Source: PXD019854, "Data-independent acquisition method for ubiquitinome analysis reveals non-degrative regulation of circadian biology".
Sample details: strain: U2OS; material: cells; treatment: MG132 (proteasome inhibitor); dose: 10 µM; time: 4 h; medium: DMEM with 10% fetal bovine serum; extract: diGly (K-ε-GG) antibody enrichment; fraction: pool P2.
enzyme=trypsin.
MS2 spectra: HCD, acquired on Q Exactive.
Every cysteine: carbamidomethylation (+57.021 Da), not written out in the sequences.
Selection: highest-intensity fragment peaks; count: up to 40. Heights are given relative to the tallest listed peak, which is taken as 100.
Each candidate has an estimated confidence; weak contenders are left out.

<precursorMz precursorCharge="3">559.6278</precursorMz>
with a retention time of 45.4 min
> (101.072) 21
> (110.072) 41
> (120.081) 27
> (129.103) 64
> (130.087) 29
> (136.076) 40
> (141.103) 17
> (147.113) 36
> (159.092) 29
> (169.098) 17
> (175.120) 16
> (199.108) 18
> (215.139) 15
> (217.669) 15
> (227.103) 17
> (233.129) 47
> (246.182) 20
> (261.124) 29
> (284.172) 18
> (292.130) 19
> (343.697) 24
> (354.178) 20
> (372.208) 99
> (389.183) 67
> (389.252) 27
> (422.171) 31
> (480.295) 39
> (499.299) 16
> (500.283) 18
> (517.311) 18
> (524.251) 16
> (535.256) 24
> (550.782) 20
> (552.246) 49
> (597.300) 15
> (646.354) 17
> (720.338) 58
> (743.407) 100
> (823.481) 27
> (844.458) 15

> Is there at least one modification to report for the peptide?
Yes. Modification list: a diglycine remnant of ubiquitin on K12.

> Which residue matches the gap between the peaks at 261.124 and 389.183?
The interval measures 128.059 and matches glutamine (Q), residue mass 128.059.

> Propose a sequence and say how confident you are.
PYQYPALTPEQK(+114.04)K
Confidence: confident
Also possible: none in contention

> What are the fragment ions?
  101.072 immonium Q
  129.103 y1-H2O
  130.087 y1-NH3
  136.076 immonium Y
  141.103 int(PA-CO)
  147.113 y1
  169.098 int(PA)
  199.108 int(TP)
  215.139 int(LT)
  227.103 int(PE)
  233.129 a2
  261.124 b2
  292.130 int(YQ)
  372.208 y5 2+
  389.183 b3
  389.252 y2
  499.299 y3-H2O
  500.283 y3-NH3
  517.311 y3
  524.251 a4
  552.246 b4
  597.300 int(PEQK(+114.04))
  646.354 y4
  720.338 b6
  743.407 y5
  844.458 y6